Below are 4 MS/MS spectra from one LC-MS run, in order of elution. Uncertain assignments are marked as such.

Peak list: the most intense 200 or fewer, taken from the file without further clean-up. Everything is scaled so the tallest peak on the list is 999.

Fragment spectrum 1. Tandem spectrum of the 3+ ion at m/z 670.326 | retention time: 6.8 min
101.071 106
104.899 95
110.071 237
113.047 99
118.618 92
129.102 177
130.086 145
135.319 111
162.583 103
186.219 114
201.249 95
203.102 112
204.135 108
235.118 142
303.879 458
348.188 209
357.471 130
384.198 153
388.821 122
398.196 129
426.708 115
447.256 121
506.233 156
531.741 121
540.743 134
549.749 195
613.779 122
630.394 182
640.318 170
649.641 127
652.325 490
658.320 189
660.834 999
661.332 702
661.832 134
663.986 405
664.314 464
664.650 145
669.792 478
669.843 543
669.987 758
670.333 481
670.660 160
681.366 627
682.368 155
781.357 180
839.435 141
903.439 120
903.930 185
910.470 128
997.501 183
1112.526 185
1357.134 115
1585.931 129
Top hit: TTANRNHTDSAGTPHVSGGK picked at isotope +1 (prob. 99%)
Marked peaks: 204.135 y2; 348.188 y4; 447.256 y5; 681.366 y7; 839.435 y9; 910.470 y10; 997.501 y11; 1112.526 y12; 903.439 y18^2+; 203.102 b2; 658.320 b6; 398.196 b7^2+; 506.233 b9^2+; 549.749 b10^2+; 613.779 b12^2+; 781.357 b15^2+; 129.102 y1-H2O; 130.086 y1-NH3; 640.318 b6-H2O; 540.743 b10-H2O^2+; 663.986 parent-H2O^3+; 669.987 parent^3+; 235.118 internal PH; 110.071 imm. H; 664.314 parent-H2O^3+ M+1; 664.650 parent-H2O^3+ M+2; 682.368 y7 M+1

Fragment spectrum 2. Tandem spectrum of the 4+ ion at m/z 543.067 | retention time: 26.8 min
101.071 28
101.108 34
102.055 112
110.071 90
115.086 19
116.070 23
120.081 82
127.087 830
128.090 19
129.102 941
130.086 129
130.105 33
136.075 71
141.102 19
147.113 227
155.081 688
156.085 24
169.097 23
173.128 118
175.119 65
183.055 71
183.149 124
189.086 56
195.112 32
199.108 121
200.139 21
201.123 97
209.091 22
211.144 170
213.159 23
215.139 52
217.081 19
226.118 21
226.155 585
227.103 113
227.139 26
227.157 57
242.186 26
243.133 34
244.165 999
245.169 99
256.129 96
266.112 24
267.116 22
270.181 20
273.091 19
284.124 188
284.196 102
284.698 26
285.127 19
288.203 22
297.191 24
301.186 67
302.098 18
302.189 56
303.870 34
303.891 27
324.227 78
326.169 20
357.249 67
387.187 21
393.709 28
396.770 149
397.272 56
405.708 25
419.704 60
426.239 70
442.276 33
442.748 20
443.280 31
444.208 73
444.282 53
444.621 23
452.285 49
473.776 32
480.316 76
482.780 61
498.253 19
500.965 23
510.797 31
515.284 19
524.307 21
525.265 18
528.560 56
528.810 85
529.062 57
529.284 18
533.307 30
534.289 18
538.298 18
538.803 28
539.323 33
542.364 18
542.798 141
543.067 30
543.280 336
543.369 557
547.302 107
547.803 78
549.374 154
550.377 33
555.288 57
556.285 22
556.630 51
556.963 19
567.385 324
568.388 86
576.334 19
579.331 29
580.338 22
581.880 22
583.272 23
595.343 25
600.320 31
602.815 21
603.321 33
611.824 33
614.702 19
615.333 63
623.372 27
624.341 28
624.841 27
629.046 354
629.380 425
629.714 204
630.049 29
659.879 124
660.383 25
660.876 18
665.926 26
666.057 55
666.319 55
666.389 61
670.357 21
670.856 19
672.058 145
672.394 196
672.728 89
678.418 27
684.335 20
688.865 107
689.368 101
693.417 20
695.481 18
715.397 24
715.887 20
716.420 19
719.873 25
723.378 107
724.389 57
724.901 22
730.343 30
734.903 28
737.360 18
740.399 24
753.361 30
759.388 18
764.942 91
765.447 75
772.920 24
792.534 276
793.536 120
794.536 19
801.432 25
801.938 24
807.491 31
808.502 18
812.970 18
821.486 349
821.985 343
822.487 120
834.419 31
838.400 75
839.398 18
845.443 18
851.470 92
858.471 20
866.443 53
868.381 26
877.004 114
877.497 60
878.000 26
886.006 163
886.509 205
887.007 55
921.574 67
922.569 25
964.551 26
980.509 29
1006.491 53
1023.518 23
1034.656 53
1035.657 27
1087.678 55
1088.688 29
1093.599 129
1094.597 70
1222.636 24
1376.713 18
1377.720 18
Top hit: GPEPARETPAKLEPKPIIPK picked at isotope +1 (prob. 99%)
Marked peaks: 147.113 y1; 244.165 y2; 357.249 y3; 567.385 y5; 284.196 y5^2+; 695.481 y6; 792.534 y7; 396.770 y7^2+; 921.574 y8; 1034.656 y9; 581.880 y10^2+; 665.926 y12^2+; 444.282 y12^3+; 629.046 y17^3+; 672.058 y18^3+; 528.560 y19^4+; 155.081 b2; 284.124 b3; 737.360 b7; 838.400 b8; 419.704 b8^2+; 1006.491 b10; 624.341 b12^2+; 1376.713 b13; 688.865 b13^2+; 801.432 b15^2+; 129.102 y1-H2O; 130.086 y1-NH3; 226.155 y2-H2O; 227.139 y2-NH3; 452.285 y8-H2O^2+; 266.112 b3-H2O; 615.333 b12-H2O^2+; 127.087 a2; 256.129 a3; 141.102 internal PA-CO; 169.097 internal PA; 183.149 internal PI-CO; 199.108 internal TP; 200.139 internal AK; 209.091 internal PE-H2O; 211.144 internal PI; 215.139 internal LE-CO; 227.103 internal PE; 242.186 internal KL; 243.133 internal LE; 297.191 internal PAK; 324.227 internal PII; 549.374 internal PKPII; 555.288 internal PARET; 101.108 imm. K; 102.055 imm. E; 128.090 a2 M+1; 130.105 y1-H2O M+1; 156.085 b2 M+1; 227.157 y2-H2O M+1; 245.169 y2 M+1; 284.698 y5^2+ M+1; 285.127 b3 M+1; 397.272 y7^2+ M+1; 444.621 y12^3+ M+1; 528.810 y19^4+ M+1; 529.062 y19^4+ M+2; 550.377 internal PKPII M+1; 568.388 y5 M+1; 624.841 b12^2+ M+1; 629.380 y17^3+ M+1; 629.714 y17^3+ M+2; 630.049 y17^3+ M+3; 672.394 y18^3+ M+1; 672.728 y18^3+ M+2; 689.368 b13^2+ M+1; 793.536 y7 M+1; 794.536 y7 M+2; 801.938 b15^2+ M+1; 839.398 b8 M+1; 1035.657 y9 M+1; 1377.720 b13 M+1

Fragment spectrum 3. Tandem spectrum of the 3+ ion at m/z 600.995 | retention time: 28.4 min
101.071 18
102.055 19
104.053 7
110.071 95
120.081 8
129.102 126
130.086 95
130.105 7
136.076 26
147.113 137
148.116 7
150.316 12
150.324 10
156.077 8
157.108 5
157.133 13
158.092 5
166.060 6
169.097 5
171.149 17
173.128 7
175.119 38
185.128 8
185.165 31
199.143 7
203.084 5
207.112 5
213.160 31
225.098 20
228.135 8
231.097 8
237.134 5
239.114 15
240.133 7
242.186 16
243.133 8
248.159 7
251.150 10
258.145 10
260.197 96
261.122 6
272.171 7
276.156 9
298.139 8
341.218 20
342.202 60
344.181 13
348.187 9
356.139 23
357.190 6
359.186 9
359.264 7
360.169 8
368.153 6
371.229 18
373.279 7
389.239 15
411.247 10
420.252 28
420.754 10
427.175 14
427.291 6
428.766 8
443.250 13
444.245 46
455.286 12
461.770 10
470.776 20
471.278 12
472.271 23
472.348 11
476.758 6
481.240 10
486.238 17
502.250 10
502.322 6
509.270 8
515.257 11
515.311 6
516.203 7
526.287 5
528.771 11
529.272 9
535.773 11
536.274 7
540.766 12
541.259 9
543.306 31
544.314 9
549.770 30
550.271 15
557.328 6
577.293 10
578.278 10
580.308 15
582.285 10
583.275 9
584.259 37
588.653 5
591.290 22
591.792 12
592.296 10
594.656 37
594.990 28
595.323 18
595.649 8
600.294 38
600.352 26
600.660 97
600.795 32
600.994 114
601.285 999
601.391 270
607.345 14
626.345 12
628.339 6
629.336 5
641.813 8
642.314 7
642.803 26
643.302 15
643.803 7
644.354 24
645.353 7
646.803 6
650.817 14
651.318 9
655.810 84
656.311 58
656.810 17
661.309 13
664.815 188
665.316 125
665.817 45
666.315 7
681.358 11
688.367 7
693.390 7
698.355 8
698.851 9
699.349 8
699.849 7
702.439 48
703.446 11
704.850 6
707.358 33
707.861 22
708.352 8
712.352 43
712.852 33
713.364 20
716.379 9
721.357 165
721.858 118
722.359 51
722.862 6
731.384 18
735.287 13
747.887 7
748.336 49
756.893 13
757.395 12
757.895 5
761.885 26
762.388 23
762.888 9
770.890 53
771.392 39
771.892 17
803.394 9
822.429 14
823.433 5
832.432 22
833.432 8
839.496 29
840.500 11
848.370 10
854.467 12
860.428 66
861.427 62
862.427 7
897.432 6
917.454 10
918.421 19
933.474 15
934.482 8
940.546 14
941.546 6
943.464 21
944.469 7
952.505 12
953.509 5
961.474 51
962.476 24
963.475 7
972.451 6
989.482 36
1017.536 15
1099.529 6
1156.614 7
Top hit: RAMIATSETHTELVIK picked at isotope +1 (prob. 99%)
Marked peaks: 147.113 y1; 260.197 y2; 359.264 y3; 472.348 y4; 702.439 y6; 839.496 y7; 420.252 y7^2+; 940.546 y8; 470.776 y8^2+; 1156.614 y10; 822.429 y15^2+; 359.186 b3; 472.271 b4; 543.306 b5; 644.354 b6; 731.384 b7; 860.428 b8; 961.474 b9; 481.240 b9^2+; 549.770 b10^2+; 664.815 b12^2+; 721.357 b13^2+; 770.890 b14^2+; 129.102 y1-H2O; 130.086 y1-NH3; 242.186 y2-H2O; 411.247 y7-H2O^2+; 461.770 y8-H2O^2+; 626.345 b6-H2O; 357.190 b7-H2O^2+; 943.464 b9-H2O; 540.766 b10-H2O^2+; 541.259 b10-NH3^2+; 591.290 b11-H2O^2+; 655.810 b12-H2O^2+; 712.352 b13-H2O^2+; 761.885 b14-H2O^2+; 515.311 a5; 832.432 a8; 933.474 a9; 594.656 parent-H2O^3+; 600.660 parent^3+; 157.133 internal IA-CO; 185.128 internal IA; 185.165 internal LV-CO; 203.084 internal AM; 213.160 internal LV; 231.097 internal ET; 239.114 internal TH; 243.133 internal EL; 342.202 internal ELV; 344.181 internal TEL; 368.153 internal ETH; 443.250 internal TELV; 455.286 internal ELVI; 102.055 imm. E; 104.053 imm. M; 110.071 imm. H; 130.105 y1-H2O M+1; 148.116 y1 M+1; 420.754 y7^2+ M+1; 471.278 y8^2+ M+1; 544.314 b5 M+1; 550.271 b10^2+ M+1; 591.792 b11-H2O^2+ M+1; 592.296 b11-H2O^2+ M+2; 594.990 parent-H2O^3+ M+1; 595.323 parent-H2O^3+ M+2; 600.994 parent^3+ M+1; 645.353 b6 M+1; 656.311 b12-H2O^2+ M+1; 656.810 b12-H2O^2+ M+2; 665.316 b12^2+ M+1; 665.817 b12^2+ M+2; 666.315 b12^2+ M+3; 703.446 y6 M+1; 712.852 b13-H2O^2+ M+1; 721.858 b13^2+ M+1; 722.359 b13^2+ M+2; 722.862 b13^2+ M+3; 762.388 b14-H2O^2+ M+1; 762.888 b14-H2O^2+ M+2; 771.392 b14^2+ M+1; 771.892 b14^2+ M+2; 833.432 a8 M+1; 840.500 y7 M+1; 861.427 b8 M+1; 862.427 b8 M+2; 934.482 a9 M+1; 941.546 y8 M+1; 944.469 b9-H2O M+1; 962.476 b9 M+1; 963.475 b9 M+2

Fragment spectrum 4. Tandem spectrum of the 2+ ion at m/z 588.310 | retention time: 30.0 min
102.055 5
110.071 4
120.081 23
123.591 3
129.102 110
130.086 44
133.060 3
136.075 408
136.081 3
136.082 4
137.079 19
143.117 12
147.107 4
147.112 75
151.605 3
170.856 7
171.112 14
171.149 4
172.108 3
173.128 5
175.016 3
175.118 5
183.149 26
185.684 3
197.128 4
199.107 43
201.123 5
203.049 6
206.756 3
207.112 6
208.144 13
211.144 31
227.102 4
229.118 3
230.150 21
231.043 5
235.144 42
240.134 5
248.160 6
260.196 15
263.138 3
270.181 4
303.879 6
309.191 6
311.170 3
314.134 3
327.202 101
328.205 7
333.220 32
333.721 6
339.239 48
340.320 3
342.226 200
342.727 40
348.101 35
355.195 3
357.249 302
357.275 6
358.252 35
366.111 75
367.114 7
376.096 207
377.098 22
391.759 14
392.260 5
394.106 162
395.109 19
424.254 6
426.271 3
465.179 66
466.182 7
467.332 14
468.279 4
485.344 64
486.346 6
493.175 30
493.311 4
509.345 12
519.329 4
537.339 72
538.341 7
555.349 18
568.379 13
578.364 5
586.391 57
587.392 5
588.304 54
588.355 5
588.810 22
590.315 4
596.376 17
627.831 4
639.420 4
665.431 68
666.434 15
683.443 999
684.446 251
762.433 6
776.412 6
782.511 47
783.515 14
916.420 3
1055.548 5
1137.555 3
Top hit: C[Pyro-carbamidomethyl]SYVPTKPIK (prob. 70%); none of these (prob. 30%)
Marked peaks: 147.112 y1; 260.196 y2; 357.249 y3; 485.344 y4; 586.391 y5; 683.443 y6; 342.226 y6^2+; 782.511 y7; 391.759 y7^2+; 231.043 b2; 394.106 b3; 493.175 b4; 916.420 b8; 129.102 y1-H2O; 130.086 y1-NH3; 339.239 y3-H2O; 467.332 y4-H2O; 568.379 y5-H2O; 665.431 y6-H2O; 333.220 y6-H2O^2+; 376.096 b3-H2O; 203.049 a2; 366.111 a3; 465.179 a4; 171.112 internal PT-CO; 183.149 internal PI-CO; 197.128 internal VP; 199.107 internal PT; 211.144 internal PI; 230.150 internal TK; 235.144 internal YV-CO; 263.138 internal YV; 309.191 internal PTK-H2O; 327.202 internal PTK; 424.254 internal PTKP; 426.271 internal VPTK; 537.339 internal PTKPI; 136.075 imm. Y; 137.079 imm. Y M+1; 328.205 internal PTK M+1; 333.721 y6-H2O^2+ M+1; 342.727 y6^2+ M+1; 358.252 y3 M+1; 367.114 a3 M+1; 377.098 b3-H2O M+1; 392.260 y7^2+ M+1; 395.109 b3 M+1; 466.182 a4 M+1; 486.346 y4 M+1; 538.341 internal PTKPI M+1; 587.392 y5 M+1; 666.434 y6-H2O M+1; 684.446 y6 M+1; 783.515 y7 M+1

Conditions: organism=Homo sapiens. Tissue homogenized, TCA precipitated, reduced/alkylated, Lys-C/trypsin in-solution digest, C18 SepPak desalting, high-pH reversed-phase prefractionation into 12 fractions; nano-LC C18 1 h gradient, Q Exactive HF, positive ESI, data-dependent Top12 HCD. The sample: material: right atrium biopsy; clinical group: mitral valve regurgitation; fraction: 1. Digested with trypsin. MS/MS fragmentation: HCD.